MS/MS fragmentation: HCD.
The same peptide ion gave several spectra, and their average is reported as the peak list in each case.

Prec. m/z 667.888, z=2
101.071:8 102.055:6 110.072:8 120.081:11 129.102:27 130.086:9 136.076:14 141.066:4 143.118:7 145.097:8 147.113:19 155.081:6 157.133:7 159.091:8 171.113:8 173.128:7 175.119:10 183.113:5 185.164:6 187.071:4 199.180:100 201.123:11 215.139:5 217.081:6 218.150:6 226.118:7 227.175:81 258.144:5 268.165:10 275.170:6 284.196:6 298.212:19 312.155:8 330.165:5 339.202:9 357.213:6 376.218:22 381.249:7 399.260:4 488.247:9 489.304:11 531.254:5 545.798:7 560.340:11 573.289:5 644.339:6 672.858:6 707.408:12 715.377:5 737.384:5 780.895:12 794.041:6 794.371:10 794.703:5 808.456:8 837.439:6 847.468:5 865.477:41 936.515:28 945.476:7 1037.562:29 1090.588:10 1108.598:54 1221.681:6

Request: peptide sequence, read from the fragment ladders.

The precursor is at m/z 667.888, its charge is 2+, and its neutral mass is 1333.761 Da.

Stepping through the y ions from the C-terminus, beginning from water plus a proton (19.018):
y1 147.113: +128.095 = K
y2 275.170: +128.057 = Q
y3 376.218: +101.048 = T
y4 489.304: +113.086 = L/I
y5 560.340: +71.036 = A
y6 707.408: +147.068 = F
y7 808.456: +101.048 = T
y8 865.477: +57.021 = G
y9 936.515: +71.038 = A
y10 1037.562: +101.047 = T
y11 1108.598: +71.036 = A
y12 1221.681: +113.083 = L/I
Beyond the last y ion, up to the whole peptide (MH+): 113.09 = L/I

b ions, from the N-terminus, starting at a proton (1.007):
b2 227.175: +226.168 = tentatively L/I + L/I
b3 298.212: +71.037 = A
b4 399.260: +101.048 = T

Record: peptide ILATAGTFALTQK, matched; mass 1333.761 Da, calculated. These steps cannot tell L from I.

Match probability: 99%
Marked peaks: a2 = 199.180, b2 = 227.175, y11 = 1108.598, y8 = 865.477, y10 = 1037.562, y9 = 936.515, y1-H2O = 129.102, y3 = 376.218, b3 = 298.212, y1 = 147.113, y6 = 707.408, y5 = 560.340, y4 = 489.304, Imm-F = 120.081, y11-H2O = 1090.588, y1-NH3 = 130.086, Imm-Q = 101.071, y7 = 808.456, y11-H2O++ = 545.798, b4-H2O = 381.249, int. LATA = 357.213, y12 = 1221.681, y2 = 275.170, int. LT = 215.139, y2-NH3 = 258.144, y8-H2O = 847.468, b4 = 399.260